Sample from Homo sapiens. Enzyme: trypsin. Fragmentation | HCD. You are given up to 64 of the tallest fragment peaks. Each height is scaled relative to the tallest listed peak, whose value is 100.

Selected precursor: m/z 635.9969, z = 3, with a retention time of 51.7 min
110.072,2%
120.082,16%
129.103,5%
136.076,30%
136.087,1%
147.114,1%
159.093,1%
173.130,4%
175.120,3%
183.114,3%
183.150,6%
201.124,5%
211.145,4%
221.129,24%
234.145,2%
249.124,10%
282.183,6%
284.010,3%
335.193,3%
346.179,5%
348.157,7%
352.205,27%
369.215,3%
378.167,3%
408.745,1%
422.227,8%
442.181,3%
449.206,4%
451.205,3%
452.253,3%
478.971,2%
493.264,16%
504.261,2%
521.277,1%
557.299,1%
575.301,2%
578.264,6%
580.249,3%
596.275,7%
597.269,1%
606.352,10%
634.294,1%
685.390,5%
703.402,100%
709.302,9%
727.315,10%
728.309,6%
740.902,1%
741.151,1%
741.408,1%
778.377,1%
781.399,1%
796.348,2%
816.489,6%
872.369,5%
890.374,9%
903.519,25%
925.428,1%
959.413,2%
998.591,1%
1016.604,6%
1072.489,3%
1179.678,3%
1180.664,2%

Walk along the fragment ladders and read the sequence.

Since the precursor at m/z 635.9969 has charge 3+, its neutral mass is 1904.969 Da.

With water plus a proton (19.018) as the starting point, the y ladder from the C-terminus reads:
y1 147.114: +128.096 = K
y2 234.145: +87.031 = S
y3 335.193: +101.048 = T
y4 422.227: +87.034 = S
y5 493.264: +71.037 = A
y6 606.352: +113.088 = L/I
y7 703.402: +97.050 = P
y8 816.489: +113.087 = L/I
y9 903.519: +87.030 = S
y10 1016.604: +113.085 = L/I
y11 1179.678: +163.074 = Y
Subtracting the last y ion from MH+: 726.30 = a gap, left open

b ions in order from the N-terminus, measured from a proton (1.007):
b2 249.124: +248.117 = a gap that could be F + T
b3 378.167: +129.043 = E
b4 449.206: +71.039 = A
b5 596.275: +147.069 = F
b6 727.315: +131.040 = M
b7 890.374: +163.059 = Y

Result: {248.117}EAFMYLSLPLASTSK, incomplete where a mass is shown. L = Leu or Ile.

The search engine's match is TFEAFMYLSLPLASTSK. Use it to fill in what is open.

248.117 Da is TF, whose residues add up to 248.116.
The whole peptide comes to 1904.959 Da, against 1904.969 measured.

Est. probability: 99%
Ion assignments:
120.082  immonium F
129.103  y1-H2O
136.076  immonium Y
147.114  y1
173.130  internal-LS-CO
183.114  internal-LS-H2O
183.150  internal-LP-CO
201.124  internal-LS
211.145  internal-LP
221.129  a2
234.145  y2
249.124  b2
282.183  internal-PLA
335.193  y3
348.157  internal-FEA
352.205  y7++
369.215  internal-PLAS
378.167  b3
408.745  y8++
422.227  y4
442.181  internal-FMY
449.206  b4
493.264  y5
557.299  internal-PLASTS
578.264  b5-H2O
596.275  b5
606.352  y6
685.390  y7-H2O
703.402  y7
709.302  b6-H2O
727.315  b6
816.489  y8
872.369  b7-H2O
890.374  b7
903.519  y9
998.591  y10-H2O
1016.604  y10
1072.489  b9-H2O
1179.678  y11